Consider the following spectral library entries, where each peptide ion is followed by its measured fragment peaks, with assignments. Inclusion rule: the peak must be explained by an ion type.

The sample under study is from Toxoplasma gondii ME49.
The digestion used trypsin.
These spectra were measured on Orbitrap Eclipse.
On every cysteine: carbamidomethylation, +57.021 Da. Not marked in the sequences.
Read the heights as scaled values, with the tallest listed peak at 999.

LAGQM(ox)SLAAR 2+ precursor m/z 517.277
84.044 98 immonium Q-NH3
86.096 834 immonium L/I
101.071 104 immonium Q
129.065 111 internal-AG
157.133 646 a2
175.119 231 y1
185.128 518 b2
186.087 228 internal-GQ
242.150 69 b3
246.156 229 y2
257.125 90 internal-AGQ
317.194 327 y3
332.676 99 y6²⁺
333.122 59 internal-GQM(ox)
387.700 262 y7-H2O²⁺
393.218 51 y8-CH4SO²⁺
396.704 102 y7²⁺
404.162 72 internal-AGQM(ox)
416.704 160 y8-NH3²⁺
425.217 152 y8²⁺
430.277 259 y4
451.728 45 y9-H2O²⁺
452.224 92 y9-NH3²⁺
460.736 171 y9²⁺
499.295 70 y5-H2O
600.347 483 y6-CH4SO
664.345 982 y6
728.404 95 y7-CH4SO
785.426 939 y8-CH4SO
792.404 106 y7
831.413 40 y8-H2O
832.400 82 y8-NH3
849.423 999 y8
856.460 365 y9-CH4SO
920.460 445 y9
Confidence: 0.99

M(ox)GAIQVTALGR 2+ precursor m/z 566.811
84.044 50 immonium Q-NH3
86.096 167 immonium L/I
101.071 41 immonium Q
141.065 48 b2-CH4SO
143.118 27 internal-LG-CO
158.093 26 y1-NH3
171.112 23 internal-LG
175.119 96 y1
177.069 68 a2
200.139 23 internal-QV-CO
201.124 36 internal-VT
205.064 556 b2
212.103 129 b3-CH4SO
228.135 37 internal-QV
232.141 106 y2
242.150 78 internal-IQ
248.107 160 a3
276.101 576 b3
325.186 44 b4-CH4SO
345.224 50 y3
361.191 93 a4
363.719 28 y7-H2O²⁺
389.186 94 b4
416.262 136 y4
517.311 445 y5
534.814 82 p-CH4SO²⁺
616.379 592 y6
726.424 64 y7-H2O
727.406 165 y7-NH3
744.438 999 y7
857.522 779 y8
928.560 177 y9
985.578 186 y10
Confidence: 0.99

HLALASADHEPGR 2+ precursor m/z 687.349
110.071 280 immonium H
158.091 15 y1-NH3
175.119 62 y1
223.156 425 a2
251.150 506 b2
304.177 179 b3-H2O
322.188 166 b3
329.194 225 y3
407.277 21 a4
435.274 91 b4
458.237 25 y4
506.309 58 b5
526.761 36 y10²⁺
562.281 49 y11²⁺
595.296 384 y5
618.821 57 y12²⁺
678.347 117 p-H2O²⁺
710.321 57 y6
779.402 42 b8
781.360 54 y7
868.392 209 y8
916.458 22 b9
939.428 310 y9
1045.509 50 b10
1052.512 261 y10
1105.538 49 y11-H2O
1123.549 999 y11
1218.615 20 y12-H2O
1236.631 192 y12
Confidence: 0.99